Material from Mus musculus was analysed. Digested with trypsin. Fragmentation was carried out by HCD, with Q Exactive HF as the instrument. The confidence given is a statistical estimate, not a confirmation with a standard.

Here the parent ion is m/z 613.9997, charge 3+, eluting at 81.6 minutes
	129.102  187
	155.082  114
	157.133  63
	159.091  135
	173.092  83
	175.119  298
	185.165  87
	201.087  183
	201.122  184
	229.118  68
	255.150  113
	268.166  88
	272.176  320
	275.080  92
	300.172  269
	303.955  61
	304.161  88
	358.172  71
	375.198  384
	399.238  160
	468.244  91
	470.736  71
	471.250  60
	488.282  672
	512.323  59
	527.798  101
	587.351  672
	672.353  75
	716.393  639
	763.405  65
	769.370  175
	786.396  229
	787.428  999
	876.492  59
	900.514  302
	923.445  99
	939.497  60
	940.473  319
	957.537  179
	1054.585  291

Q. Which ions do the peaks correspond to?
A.
175.119 → y1 +R
304.161 → y2 +E
375.198 → y3 +A
488.282 → y4 +I
587.351 → y5 +V
716.393 → y6 +E
787.428 → y7 +A
900.514 → y8 +L
957.537 → y9 +G
1054.585 → y10 +P
527.798 → y10 2+
300.172 → b2 +WL
399.238 → b3 +V
512.323 → b4 +L
672.353 → b5 +C[+57.0215]
786.396 → b6 +N
940.473 → b8 +PG
358.172 → y3-NH3
769.370 → b6-NH3
923.445 → b8-NH3
272.176 → a2
155.082 → int PG
173.092 → int AE-CO
201.087 → int AE
201.122 → int EV-CO
229.118 → int EV
268.166 → int PGL
275.080 → int C[+57.0215]N
468.244 → int PGLAE
159.091 → immonium W

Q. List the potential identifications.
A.
* WLVLC[+57.0215]NPGLAEVIAER | 0.99

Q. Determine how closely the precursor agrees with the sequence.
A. Computed m/z 613.9977, giving +3.2 ppm error.